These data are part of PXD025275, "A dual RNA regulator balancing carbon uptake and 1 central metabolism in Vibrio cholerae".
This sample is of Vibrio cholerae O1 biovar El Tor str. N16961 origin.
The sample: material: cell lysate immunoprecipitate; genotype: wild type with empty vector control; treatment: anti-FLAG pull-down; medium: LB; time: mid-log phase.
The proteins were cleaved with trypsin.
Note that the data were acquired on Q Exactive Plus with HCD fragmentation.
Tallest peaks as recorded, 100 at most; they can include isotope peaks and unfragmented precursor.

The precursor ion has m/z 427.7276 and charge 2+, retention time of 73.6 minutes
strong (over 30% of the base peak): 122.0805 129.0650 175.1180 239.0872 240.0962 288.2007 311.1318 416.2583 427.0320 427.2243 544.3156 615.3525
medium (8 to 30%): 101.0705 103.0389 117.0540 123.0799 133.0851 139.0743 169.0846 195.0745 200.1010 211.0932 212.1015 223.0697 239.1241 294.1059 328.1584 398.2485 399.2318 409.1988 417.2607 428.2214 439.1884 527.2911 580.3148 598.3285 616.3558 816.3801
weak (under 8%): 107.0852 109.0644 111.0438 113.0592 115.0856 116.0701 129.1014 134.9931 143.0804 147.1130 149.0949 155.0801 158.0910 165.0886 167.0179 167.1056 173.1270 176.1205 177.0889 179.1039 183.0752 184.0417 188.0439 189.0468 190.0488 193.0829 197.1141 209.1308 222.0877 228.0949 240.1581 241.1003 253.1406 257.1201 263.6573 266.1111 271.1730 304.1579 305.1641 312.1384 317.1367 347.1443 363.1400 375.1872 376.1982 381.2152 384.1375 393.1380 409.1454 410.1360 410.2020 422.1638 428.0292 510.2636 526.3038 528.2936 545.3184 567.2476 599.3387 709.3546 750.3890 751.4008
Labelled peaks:
175.1180,y1
288.2007,y2
416.2583,y3
544.3156,y4
615.3525,y5
240.0962,b2
311.1318,b3
439.1884,b4
567.2476,b5
158.0910,y1-NH3
271.1730,y2-NH3
398.2485,y3-H2O
399.2318,y3-NH3
526.3038,y4-H2O
527.2911,y4-NH3
598.3285,y5-NH3
222.0877,b2-H2O
223.0697,b2-NH3
294.1059,b3-NH3
422.1638,b4-NH3
212.1015,a2
200.1010,internal QA
257.1201,internal QQ
328.1584,internal QAQ
101.0705,immonium Q
176.1205,y1 iso1
241.1003,b2 iso1
312.1384,b3 iso1
417.2607,y3 iso1
528.2936,y4-NH3 iso1
545.3184,y4 iso1
616.3558,y5 iso1
Peptide matches:
#1 (-17.03)-QQAQQIR (confidence 0.99)
PTMs: cyclisation to pyroglutamate on the N-terminus
Molecular formula: C35H59N13O12
Theoretical neutral mass: 853.4406 Da
Precursor error: +0.0 ppm
Matched intensity: 50%
Backbone bonds with an ion: 5 of 6
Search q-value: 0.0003
Protein match: TolA protein (VC_1837, Q9KR10)
Taxon: Vibrio cholerae
Measured neutral mass: 853.441 Da